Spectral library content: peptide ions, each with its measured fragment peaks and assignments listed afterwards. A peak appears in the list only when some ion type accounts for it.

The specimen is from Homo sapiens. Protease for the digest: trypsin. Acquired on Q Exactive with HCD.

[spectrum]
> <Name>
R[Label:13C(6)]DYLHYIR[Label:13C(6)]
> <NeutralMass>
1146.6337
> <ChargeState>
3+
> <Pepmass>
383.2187
110.072, 1.000 imm(H) | 136.076, 0.220 imm(Y) | 164.113, 0.037 y1-NH3 | 181.139, 0.229 y1 | 249.160, 0.093 int. YL-CO |
261.130, 0.025 b2-NH3 | 273.134, 0.043 int. HY-CO | 277.154, 0.035 int. YL | 277.197, 0.031 y2-NH3 | 278.156, 0.248 b2 |
294.223, 0.163 y2 | 297.676, 0.209 y4++ | 301.129, 0.062 int. HY | 346.184, 0.065 b5++ | 377.544, 0.019 precursor-NH3+++ |
413.225, 0.081 a3 | 424.196, 0.022 b3-NH3 | 440.257, 0.020 y3-NH3 | 441.220, 0.295 b3 | 457.287, 0.649 y3 |
493.266, 0.018 y7++ | 526.308, 0.320 a4 | 537.277, 0.020 b4-NH3 | 554.303, 0.436 b4 | 577.317, 0.019 y4-NH3 |
594.347, 0.245 y4 | 691.356, 0.041 b5
Posterior probability: 99%

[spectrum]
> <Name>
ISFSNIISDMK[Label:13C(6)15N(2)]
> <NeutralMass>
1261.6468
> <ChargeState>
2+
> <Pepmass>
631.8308
120.081, 1.000 imm(F) | 137.117, 0.097 y1-H2O | 155.128, 0.136 y1 | 173.129, 0.368 a2 | 183.113, 0.107 b2-H2O |
200.141, 0.060 int. NI-CO | 201.123, 0.284 b2 | 207.113, 0.186 int. SF-CO | 228.134, 0.117 int. NI | 235.108, 0.172 int. SF |
286.168, 0.253 y2 | 315.165, 0.070 int. SNI | 330.180, 0.070 b3-H2O | 348.192, 0.056 b3 | 401.195, 0.061 y3 |
470.219, 0.059 y4-H2O | 488.228, 0.305 y4 | 532.244, 0.053 b5-NH3 | 549.264, 0.067 b5 | 601.310, 0.341 y5 |
714.396, 0.129 y6 | 828.440, 0.120 y7 | 915.474, 0.414 y8 | 1062.539, 0.289 y9 | 1149.573, 0.426 y10
Posterior probability: 99%